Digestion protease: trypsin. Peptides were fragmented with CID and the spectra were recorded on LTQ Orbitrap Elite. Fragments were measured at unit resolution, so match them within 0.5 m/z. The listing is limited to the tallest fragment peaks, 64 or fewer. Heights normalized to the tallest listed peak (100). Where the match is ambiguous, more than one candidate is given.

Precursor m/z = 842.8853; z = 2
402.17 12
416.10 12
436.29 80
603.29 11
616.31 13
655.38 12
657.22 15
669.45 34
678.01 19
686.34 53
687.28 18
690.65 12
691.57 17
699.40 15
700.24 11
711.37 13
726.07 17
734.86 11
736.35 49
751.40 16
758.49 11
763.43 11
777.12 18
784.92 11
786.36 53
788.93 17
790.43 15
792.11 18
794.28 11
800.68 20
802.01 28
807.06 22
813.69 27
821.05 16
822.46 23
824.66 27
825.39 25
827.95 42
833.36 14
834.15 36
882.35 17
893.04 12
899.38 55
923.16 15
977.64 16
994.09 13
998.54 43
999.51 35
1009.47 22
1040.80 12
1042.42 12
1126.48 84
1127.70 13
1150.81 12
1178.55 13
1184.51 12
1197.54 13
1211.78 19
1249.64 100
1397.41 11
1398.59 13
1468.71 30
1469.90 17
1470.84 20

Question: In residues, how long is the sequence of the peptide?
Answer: It contains 16 residues.

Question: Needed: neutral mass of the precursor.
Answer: With 1.00728 as the proton mass, (m/z − 1.00728) × 2 = 1683.756 Da.

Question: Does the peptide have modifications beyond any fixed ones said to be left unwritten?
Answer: Yes. What should be reported: carbamidomethylation on C2 and trioxidation on C11.

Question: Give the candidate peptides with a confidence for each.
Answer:
1) LC[+57.0215]EGVGAVNVC[+47.9847]VSSSR (confidence 90%)

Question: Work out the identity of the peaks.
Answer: y4 (436.29), b6 (616.31), y6 (686.34), b8 or y15++ (786.36), p-H2O++ (834.15), y8-NH3 or b9-H2O (882.35), y8 (899.38), y9 (998.54), y11 (1126.48), b12 (1249.64)